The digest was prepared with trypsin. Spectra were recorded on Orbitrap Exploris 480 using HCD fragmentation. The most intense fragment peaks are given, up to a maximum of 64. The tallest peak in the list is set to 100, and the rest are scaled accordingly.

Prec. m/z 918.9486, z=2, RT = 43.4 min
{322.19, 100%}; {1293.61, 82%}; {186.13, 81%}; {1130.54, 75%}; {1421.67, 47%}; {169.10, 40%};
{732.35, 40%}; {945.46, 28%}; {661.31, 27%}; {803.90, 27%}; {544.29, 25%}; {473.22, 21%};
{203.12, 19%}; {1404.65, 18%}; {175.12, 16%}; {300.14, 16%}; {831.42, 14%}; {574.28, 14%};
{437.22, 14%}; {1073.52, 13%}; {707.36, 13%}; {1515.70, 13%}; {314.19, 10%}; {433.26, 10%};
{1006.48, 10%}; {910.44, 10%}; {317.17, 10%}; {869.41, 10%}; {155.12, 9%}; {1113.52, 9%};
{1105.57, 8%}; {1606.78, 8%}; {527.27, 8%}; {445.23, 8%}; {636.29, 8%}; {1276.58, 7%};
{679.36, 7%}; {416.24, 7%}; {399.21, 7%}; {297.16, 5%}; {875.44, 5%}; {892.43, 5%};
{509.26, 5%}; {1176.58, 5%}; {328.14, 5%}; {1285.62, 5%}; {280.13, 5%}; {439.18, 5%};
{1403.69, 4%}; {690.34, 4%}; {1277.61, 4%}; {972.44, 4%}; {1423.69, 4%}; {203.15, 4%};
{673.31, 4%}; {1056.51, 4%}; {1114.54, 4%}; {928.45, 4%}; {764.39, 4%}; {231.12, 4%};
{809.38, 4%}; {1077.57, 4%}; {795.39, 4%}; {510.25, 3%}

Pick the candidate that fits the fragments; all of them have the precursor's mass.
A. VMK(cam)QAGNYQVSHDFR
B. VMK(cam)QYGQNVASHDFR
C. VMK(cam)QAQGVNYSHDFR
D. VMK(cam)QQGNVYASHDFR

Candidate B.

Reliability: 0.90
Identified fragments:
- 322.19: y2
- 1293.61: y11
- 1130.54: y10
- 1421.67: y12
- 732.35: y6
- 945.46: y8
- 661.31: y5
- 803.90: y13(2+)
- 544.29: b4
- 203.12: a2
- 1404.65: y12-17
- 175.12: y1
- 831.42: y7
- 574.28: y4
- 437.22: y3
- 1073.52: y9
- 707.36: b5
- 1515.70: b13
- 314.19: int(K(cam)Q)
- 1006.48: b8
- 910.44: prec-17(2+)
- 317.17: int(MK(cam))
- 869.41: y14(2+)
- 1113.52: y10-17
- 1105.57: b9
- 1606.78: y13
- 527.27: b4-17
- 445.23: int(MK(cam)Q)
- 1276.58: y11-17
- 679.36: a5
- 416.24: b3
- 399.21: b3-17
- 892.43: b7
- 1176.58: b10
- 690.34: b5-17
- 764.39: b6
- 231.12: b2
- 795.39: y13-17(2+)